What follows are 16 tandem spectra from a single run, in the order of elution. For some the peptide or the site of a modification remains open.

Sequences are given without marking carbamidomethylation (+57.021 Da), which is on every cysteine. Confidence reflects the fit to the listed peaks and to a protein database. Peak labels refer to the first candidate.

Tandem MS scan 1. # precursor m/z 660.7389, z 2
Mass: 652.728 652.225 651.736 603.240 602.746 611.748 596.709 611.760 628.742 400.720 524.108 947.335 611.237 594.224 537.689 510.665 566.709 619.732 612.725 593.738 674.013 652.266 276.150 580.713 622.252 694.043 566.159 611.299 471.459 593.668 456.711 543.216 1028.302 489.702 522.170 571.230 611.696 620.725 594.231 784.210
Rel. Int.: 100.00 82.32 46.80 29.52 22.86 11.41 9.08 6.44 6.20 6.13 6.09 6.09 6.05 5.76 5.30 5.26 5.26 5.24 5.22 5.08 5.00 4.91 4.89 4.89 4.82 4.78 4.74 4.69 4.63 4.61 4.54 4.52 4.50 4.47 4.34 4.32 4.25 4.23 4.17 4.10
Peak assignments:
y2 +EK 276.150
y9++ 596.709
b6-NH3 784.210
b8-H3PO4 947.335
b8-NH3 1028.302
prec-H3PO4++ 611.748
prec-H2O++ 651.736
prec-NH3++ 652.225
prec-NH3++ 13C 652.728
Interpretation: QKM(+15.99)DS(+79.97)DEDEK
Estimated confidence: 0.60
Alternative assignments: other (prob. 0.40)

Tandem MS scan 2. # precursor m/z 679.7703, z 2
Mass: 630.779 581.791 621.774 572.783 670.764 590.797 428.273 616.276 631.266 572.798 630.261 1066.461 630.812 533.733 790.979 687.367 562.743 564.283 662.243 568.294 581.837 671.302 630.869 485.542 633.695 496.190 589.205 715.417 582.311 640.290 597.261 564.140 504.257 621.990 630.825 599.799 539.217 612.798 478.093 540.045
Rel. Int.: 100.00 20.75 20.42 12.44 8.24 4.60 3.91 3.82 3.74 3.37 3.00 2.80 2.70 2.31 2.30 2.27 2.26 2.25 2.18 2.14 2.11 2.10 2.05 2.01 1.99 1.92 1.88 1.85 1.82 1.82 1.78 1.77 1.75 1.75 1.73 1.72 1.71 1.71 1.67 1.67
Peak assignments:
y3 +PRR 428.273
y8++ 539.217
b6 597.261
y9-H3PO4 1066.461
y9-H3PO4++ 533.733
prec-H3PO4++ 630.779
prec-H2O++ 670.764
Interpretation: HGSSDIS(+79.97)S(+79.97)PRR
Estimated confidence: 0.35
Alternative assignments: HGSS(+79.97)DISS(+79.97)PRR (prob. 0.25); HGS(+79.97)SDISS(+79.97)PRR (prob. 0.15); HGSS(+79.97)DIS(+79.97)SPRR (prob. 0.05); other (prob. 0.20)
The doubt is over which residue is modified.

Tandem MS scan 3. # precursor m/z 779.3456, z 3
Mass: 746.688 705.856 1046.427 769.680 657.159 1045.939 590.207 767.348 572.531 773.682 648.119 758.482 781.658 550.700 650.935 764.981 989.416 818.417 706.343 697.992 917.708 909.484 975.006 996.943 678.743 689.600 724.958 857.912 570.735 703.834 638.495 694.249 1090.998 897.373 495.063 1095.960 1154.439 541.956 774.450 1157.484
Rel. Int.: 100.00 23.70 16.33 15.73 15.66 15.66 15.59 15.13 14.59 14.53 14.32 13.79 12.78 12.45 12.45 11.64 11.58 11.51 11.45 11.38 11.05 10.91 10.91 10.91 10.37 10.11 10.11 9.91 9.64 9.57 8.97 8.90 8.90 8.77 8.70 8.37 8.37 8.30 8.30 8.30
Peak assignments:
y13++ 705.856
y16++ +S(+79.97)SE 897.373
b19++ 1045.939
b19-H3PO4++ 996.943
prec-H3PO4+++ 746.688
prec-NH3+++ 773.682
Interpretation: RGSQNS(+79.97)SEHRPPASSTSEDVK
Estimated confidence: 0.15
Alternative assignments: RGS(+79.97)QNSSEHRPPASSTSEDVK (prob. 0.15); RGSQNSS(+79.97)EHRPPASSTSEDVK (prob. 0.10); RGSQNSSEHRPPASS(+79.97)TSEDVK (prob. 0.05); other (prob. 0.55)
The doubt is over which residue is modified.

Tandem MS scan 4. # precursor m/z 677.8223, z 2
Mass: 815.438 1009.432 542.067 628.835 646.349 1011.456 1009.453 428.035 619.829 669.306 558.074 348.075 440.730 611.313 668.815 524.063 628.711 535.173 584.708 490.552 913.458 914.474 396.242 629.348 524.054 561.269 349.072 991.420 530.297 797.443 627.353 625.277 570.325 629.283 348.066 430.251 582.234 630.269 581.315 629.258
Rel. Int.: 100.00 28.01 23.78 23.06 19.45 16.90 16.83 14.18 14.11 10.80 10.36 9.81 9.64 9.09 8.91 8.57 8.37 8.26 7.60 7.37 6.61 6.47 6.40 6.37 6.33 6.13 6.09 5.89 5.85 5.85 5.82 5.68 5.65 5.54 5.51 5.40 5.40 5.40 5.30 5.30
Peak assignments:
y6 646.349
y9 +PST(+79.97) 1011.456
y9-H3PO4 913.458
y10-H2O++ 561.269
b6-H3PO4 611.313
b9-NH3 991.420
prec-H3PO4++ 628.835
prec-H2O++ 668.815
prec-NH3++ 669.306
Interpretation: TNKPST(+79.97)PTTATR
Estimated confidence: 0.40
Alternative assignments: TNKPS(+79.97)TPTTATR (prob. 0.15); other (prob. 0.45)
The doubt is over which residue is modified.

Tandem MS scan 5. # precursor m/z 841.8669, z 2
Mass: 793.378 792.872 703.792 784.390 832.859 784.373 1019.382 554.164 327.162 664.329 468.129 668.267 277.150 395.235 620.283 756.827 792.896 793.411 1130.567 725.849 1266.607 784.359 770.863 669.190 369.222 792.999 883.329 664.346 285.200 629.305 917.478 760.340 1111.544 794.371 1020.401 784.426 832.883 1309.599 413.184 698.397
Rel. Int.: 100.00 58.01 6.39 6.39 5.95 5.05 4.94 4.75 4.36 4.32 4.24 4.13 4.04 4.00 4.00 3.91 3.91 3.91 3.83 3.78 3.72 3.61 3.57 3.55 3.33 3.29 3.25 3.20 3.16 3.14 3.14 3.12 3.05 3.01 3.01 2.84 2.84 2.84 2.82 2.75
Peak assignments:
y5 554.164
y6 +D 669.190
y9 +PRP 1019.382
y12++ +TSQ 668.267
y13++ +A 703.792
y14++ +L 760.340
b2 +YL 277.150
b6 664.329
b8 +PR 917.478
b10-H2O 1111.544
prec-H3PO4++ 792.872
prec-H2O++ 832.859
prec-H3PO4++ 13C 793.378
Interpretation: YLATSQPRPDSSGS(+79.97)H
Estimated confidence: 0.35
Alternative assignments: YLATSQPRPDS(+79.97)SGSH (prob. 0.35); YLATSQPRPDSS(+79.97)GSH (prob. 0.25)
The doubt is over which residue is modified.

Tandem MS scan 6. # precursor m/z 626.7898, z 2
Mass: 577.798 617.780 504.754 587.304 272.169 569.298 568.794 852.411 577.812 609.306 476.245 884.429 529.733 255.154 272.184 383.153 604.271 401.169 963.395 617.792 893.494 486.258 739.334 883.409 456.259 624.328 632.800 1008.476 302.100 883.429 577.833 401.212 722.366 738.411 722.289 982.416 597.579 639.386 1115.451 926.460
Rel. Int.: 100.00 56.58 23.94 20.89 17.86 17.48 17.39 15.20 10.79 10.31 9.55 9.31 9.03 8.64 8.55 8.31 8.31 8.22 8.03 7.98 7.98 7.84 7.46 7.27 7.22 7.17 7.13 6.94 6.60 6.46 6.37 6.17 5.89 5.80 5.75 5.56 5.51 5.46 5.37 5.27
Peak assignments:
y2 +PR 272.169
y6 739.334
y7 +L 852.411
y8++ +V 476.245
y9++ +G 504.754
b3 +EDG 302.100
b4 +V 401.169
y6-NH3 722.289
b4-H2O 383.153
b9-H3PO4 883.429
b9-H2O 963.395
prec-H3PO4++ 577.798
prec-H2O++ 617.780
Interpretation: EDGVLGSRS(+79.97)PR
Estimated confidence: 0.95
Alternative assignments: EDGVLGS(+79.97)RSPR (prob. 0.05)
The doubt is over which residue is modified.

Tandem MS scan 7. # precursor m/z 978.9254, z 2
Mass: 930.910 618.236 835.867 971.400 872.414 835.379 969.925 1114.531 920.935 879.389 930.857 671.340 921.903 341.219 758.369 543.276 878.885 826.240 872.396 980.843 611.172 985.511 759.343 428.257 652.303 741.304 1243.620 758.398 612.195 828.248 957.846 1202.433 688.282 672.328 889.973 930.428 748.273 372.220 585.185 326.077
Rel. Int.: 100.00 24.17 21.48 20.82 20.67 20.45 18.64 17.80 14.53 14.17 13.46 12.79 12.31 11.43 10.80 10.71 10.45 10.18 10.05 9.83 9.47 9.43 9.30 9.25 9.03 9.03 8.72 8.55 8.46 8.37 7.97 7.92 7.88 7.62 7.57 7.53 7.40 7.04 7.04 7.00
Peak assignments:
y3 +PQK 372.220
y15++ 835.379
y16++ +S 878.885
b7 688.282
b9 +AI 872.396
y5-NH3 543.276
y6-NH3 671.340
b8-H2O 741.304
prec-H2O++ 969.925
y16++ 13C 879.389
Interpretation: AESPESSAIES(+79.97)TQSTPQK
Estimated confidence: 0.40
Alternative assignments: AESPESSAIESTQST(+79.97)PQK (prob. 0.25); AESPESSAIESTQS(+79.97)TPQK (prob. 0.15); AESPESSAIEST(+79.97)QSTPQK (prob. 0.10)
The doubt is over which residue is modified.

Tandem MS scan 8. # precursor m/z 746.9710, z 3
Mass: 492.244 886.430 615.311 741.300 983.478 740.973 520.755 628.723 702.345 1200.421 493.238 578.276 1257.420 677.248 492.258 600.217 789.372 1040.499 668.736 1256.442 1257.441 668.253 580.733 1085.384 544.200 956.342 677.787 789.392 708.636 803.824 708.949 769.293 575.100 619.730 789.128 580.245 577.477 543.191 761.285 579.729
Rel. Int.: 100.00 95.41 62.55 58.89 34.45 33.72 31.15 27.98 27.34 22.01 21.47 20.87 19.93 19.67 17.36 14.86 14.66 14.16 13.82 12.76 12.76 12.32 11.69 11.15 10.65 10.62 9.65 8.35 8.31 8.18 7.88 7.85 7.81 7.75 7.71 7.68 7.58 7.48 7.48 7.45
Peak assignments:
y5 615.311
y6 +S 702.345
y7 +S 789.372
y8 +P 886.430
y9 +P 983.478
y9++ 492.244
y10 +G 1040.499
y10++ 520.755
b8 956.342
b9 +E 1085.384
b9++ 543.191
b10++ +N 600.217
b11 +G 1256.442
b11++ 628.723
b12++ +P 677.248
b14++ +PS 769.293
b11-H3PO4++ 579.729
b11-H2O++ 619.730
b12-H2O++ 668.253
b12-NH3++ 668.736
prec-H2O+++ 740.973
prec-NH3+++ 741.300
b11 13C 1257.441
Interpretation: TEARSS(+79.97)DEENGPPSSPDLDR
Estimated confidence: 0.35
Alternative assignments: TEARS(+79.97)SDEENGPPSSPDLDR (prob. 0.30); T(+79.97)EARSSDEENGPPSSPDLDR (prob. 0.20)
The doubt is over which residue is modified.

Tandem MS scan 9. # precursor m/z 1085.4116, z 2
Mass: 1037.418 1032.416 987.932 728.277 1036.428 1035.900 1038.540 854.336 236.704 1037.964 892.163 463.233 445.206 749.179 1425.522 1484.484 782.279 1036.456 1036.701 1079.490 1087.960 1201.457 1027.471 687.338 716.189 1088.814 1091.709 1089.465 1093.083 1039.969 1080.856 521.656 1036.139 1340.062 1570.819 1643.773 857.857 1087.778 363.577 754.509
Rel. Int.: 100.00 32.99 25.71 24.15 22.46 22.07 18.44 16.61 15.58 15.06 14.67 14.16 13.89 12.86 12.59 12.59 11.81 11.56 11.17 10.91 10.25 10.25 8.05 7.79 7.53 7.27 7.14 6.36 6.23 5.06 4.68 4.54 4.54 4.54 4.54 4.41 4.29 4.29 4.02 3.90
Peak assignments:
y6 728.277
y11 1201.457
b4 445.206
b6 +EL 687.338
b7 +S(+79.97) 854.336
b13-NH3 1425.522
prec-H3PO4++ 1036.428
Interpretation: KDSNELS(+79.97)DSAGEEDS(+79.97)ADLK
Estimated confidence: 0.65
Alternative assignments: KDSNELS(+79.97)DS(+79.97)AGEEDSADLK (prob. 0.15); KDSNELSDS(+79.97)AGEEDS(+79.97)ADLK (prob. 0.05)
The doubt is over which residue is modified.

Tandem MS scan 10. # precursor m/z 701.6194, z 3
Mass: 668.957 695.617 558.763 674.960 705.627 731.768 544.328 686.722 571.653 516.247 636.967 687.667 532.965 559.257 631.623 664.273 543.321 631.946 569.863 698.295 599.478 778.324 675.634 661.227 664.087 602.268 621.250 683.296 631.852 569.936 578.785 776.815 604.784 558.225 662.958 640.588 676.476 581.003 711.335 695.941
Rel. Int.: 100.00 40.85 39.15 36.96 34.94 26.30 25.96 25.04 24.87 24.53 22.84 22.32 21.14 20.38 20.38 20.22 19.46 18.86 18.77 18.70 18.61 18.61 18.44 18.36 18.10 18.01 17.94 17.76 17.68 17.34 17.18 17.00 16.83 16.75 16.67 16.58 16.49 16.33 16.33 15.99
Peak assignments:
y5 543.321
y9++ 558.763
y13++ 776.815
y16+++ +GDH 621.250
b14-H3PO4++ 731.768
prec-H3PO4+++ 668.957
prec-H2O+++ 695.617
prec-NH3+++ 695.941
Interpretation: (+42.01)-AAGGDHGS(+79.97)PDSY(+79.97)RSPLASR
Estimated confidence: 0.35
Alternative assignments: (+42.01)-AAGGDHGS(+79.97)PDSYRS(+79.97)PLASR (prob. 0.15); other (prob. 0.50)
The doubt is over which residue is modified.

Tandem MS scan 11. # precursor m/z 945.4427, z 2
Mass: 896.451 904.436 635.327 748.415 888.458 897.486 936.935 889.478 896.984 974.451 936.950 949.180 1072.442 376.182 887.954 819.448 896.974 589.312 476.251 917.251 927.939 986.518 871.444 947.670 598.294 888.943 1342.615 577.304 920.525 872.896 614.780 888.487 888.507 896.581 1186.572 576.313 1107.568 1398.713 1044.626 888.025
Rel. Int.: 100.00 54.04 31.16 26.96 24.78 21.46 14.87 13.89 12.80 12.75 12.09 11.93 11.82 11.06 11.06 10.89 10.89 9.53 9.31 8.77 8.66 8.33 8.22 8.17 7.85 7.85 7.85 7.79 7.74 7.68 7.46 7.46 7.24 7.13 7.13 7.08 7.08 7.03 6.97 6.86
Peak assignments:
y3 +DNK 376.182
y9 904.436
b5 635.327
b6 +L 748.415
b7 +A 819.448
y14-H3PO4 1398.713
prec-H3PO4++ 896.451
prec-NH3++ 936.935
Interpretation: HQQQLLAS(+79.97)PGSSTVDNK
Estimated confidence: 0.90
Alternative assignments: n/a

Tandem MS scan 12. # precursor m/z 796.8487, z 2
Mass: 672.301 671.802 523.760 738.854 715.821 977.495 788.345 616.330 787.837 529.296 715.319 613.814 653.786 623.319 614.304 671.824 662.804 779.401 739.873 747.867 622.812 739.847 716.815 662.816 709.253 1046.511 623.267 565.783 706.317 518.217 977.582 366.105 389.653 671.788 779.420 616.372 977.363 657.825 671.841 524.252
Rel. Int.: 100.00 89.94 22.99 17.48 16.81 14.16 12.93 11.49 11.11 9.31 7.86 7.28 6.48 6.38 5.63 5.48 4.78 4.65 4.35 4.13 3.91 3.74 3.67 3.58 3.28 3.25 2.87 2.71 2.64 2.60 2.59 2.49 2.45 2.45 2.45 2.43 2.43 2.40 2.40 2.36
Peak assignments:
y5 529.296
y6 +S 616.330
y7 +Y 779.401
y9 +PT 977.495
y11++ +TS(+79.97) 623.267
y12++ +P 671.802
y13++ +S 715.319
b8 977.363
y10-H3PO4 1046.511
y10-H3PO4++ 523.760
y12-H3PO4++ 622.812
y12-H2O++ 662.804
y13-H2O++ 706.317
b5-H3PO4 518.217
prec-H3PO4++ 747.867
prec-H2O++ 787.837
prec-NH3++ 788.345
int. PTS(+79.97) 366.105
y12++ 13C 672.301
Interpretation: YSPTS(+79.97)PTYSPTSPK
Estimated confidence: 0.98
Alternative assignments: n/a

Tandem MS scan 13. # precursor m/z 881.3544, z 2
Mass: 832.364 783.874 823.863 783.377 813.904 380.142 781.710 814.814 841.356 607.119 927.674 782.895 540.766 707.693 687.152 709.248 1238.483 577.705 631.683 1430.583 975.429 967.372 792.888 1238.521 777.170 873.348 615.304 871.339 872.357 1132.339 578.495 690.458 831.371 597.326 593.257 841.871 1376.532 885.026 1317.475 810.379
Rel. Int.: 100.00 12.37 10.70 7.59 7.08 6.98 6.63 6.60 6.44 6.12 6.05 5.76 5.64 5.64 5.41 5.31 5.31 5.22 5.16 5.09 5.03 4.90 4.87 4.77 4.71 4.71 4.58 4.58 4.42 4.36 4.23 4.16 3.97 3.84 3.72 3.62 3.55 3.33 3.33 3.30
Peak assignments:
y5 597.326
y10 1238.483
b11-H3PO4 1317.475
b12-H3PO4 1430.583
prec-H3PO4++ 832.364
prec-H2O++ 872.357
Interpretation: RLSS(+79.97)SES(+79.97)EESYLSK
Estimated confidence: 0.15
Alternative assignments: RLS(+79.97)SSES(+79.97)EESYLSK (prob. 0.15); RLSS(+79.97)SESEESY(+79.97)LSK (prob. 0.10); RLSS(+79.97)S(+79.97)ESEESYLSK (prob. 0.10); other (prob. 0.50)
The doubt is over which residue is modified.

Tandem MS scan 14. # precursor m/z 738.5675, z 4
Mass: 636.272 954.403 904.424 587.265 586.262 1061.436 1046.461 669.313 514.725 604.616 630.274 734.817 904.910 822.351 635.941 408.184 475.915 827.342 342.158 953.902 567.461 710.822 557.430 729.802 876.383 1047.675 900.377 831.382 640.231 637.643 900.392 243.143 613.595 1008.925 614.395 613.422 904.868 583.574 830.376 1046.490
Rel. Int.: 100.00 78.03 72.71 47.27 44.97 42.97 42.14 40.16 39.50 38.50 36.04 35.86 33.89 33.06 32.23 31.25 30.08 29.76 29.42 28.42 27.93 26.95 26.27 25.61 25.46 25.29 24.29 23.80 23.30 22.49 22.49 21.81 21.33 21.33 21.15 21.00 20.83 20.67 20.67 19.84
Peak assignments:
y8 900.377
y15++ 876.383
y16++ +G 904.868
y17+++ +P 635.941
y19++ +SE 1061.436
b6 586.262
b7++ +P 342.158
b8 +F 830.376
b10 +SE 1046.461
y17-H3PO4++ 904.424
y18-H2O++ 1008.925
b10-H2O++ 514.725
Interpretation: RGEGDAPFSEPGTTS(+79.97)TQRPSS(+79.97)PETATK
Estimated confidence: 0.15
Alternative assignments: RGEGDAPFSEPGTT(+79.97)STQRPSS(+79.97)PETATK (prob. 0.10); RGEGDAPFSEPGT(+79.97)TSTQRPSS(+79.97)PETATK (prob. 0.05); RGEGDAPFSEPGTTSTQRPSS(+79.97)PET(+79.97)ATK (prob. 0.05); other (prob. 0.65)
The doubt is over which residue is modified.

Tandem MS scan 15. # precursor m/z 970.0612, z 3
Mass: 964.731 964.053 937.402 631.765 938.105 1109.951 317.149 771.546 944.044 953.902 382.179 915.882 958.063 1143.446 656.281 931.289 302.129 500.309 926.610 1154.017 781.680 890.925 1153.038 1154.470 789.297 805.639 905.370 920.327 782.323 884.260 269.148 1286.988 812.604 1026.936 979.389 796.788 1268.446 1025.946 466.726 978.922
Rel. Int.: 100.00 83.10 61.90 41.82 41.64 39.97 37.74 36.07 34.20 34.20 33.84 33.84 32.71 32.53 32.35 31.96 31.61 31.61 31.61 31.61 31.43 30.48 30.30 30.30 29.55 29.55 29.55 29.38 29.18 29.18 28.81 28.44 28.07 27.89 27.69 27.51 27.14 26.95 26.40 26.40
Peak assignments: no assignments
Interpretation: no confident match

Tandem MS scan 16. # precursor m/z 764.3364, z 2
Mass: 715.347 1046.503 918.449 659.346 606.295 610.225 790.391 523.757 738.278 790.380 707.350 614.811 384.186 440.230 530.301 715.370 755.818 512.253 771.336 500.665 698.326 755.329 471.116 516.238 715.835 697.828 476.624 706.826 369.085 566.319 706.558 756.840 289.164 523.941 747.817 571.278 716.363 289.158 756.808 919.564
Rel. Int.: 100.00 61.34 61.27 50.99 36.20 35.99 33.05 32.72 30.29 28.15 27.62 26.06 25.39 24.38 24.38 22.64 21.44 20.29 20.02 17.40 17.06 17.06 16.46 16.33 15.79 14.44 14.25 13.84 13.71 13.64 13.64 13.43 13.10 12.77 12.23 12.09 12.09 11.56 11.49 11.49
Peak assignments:
y2 +NR 289.164
y4 +QL 530.301
y5 +E 659.346
y6 +M 790.391
y7 +Q 918.449
y8 +Q 1046.503
y8++ 523.757
b3 +SNS(+79.97) 369.085
b5 +IQ 610.225
b6 +Q 738.278
y10-H3PO4++ 614.811
b4-H3PO4 384.186
b5-H3PO4 512.253
b7-H3PO4 771.336
prec-H3PO4++ 715.347
prec-H2O++ 755.329
prec-NH3++ 755.818
Interpretation: SNS(+79.97)IQQMEQLNR
Estimated confidence: 0.75
Alternative assignments: S(+79.97)NSIQQMEQLNR (prob. 0.20)
The doubt is over which residue is modified.

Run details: This one is from Homo sapiens. Conditions of this sample: strain: HEK293T; material: cell lysate; extract: TiO2 phosphopeptide enrichment; genotype: GFP only (control). The proteins had been digested by trypsin.